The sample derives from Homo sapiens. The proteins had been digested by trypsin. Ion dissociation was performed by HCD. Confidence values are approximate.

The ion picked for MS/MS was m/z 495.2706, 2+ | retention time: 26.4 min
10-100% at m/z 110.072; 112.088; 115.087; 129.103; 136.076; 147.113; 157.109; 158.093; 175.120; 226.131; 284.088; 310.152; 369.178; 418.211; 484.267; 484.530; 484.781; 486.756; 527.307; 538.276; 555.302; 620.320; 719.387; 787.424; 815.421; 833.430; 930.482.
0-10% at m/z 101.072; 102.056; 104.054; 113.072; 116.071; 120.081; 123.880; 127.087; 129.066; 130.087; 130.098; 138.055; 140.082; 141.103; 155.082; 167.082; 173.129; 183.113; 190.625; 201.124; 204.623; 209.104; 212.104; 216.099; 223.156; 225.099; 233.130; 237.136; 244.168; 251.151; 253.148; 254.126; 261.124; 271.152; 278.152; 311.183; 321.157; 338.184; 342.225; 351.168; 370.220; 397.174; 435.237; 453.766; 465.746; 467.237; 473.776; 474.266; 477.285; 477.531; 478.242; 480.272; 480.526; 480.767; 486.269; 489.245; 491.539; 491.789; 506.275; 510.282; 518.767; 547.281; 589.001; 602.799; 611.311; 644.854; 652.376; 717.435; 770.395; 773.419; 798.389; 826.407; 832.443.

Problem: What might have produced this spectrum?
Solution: RNVNAPYR (confidence 99%)

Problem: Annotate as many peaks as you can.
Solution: 175.12 -> y1+; 338.18 -> y2+; 435.24 -> y3+; 506.28 -> y4+; 620.32 -> y5+; 719.39 -> y6+; 833.43 -> y7+; 271.15 -> b2+; 370.22 -> b3+; 484.27 -> b4+; 555.30 -> b5+; 278.15 -> b5++; 815.42 -> b7+; 157.11 -> y1-H2O+; 158.09 -> y1-NH3+; 321.16 -> y2-NH3+; 418.21 -> y3-NH3+; 489.25 -> y4-NH3+; 254.13 -> b2-NH3+; 467.24 -> b4-NH3+; 538.28 -> b5-NH3+; 798.39 -> b7-NH3+; 342.23 -> a3+; 527.31 -> a5+; 787.42 -> a7+; 486.27 -> prec-H2O++; 486.76 -> prec-NH3++; 233.13 -> internal PY-CO; 261.12 -> internal PY; 112.09 -> immonium R-NH3; 136.08 -> immonium Y

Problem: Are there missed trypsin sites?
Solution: The enzyme failed to cut after R1, giving a count of 1.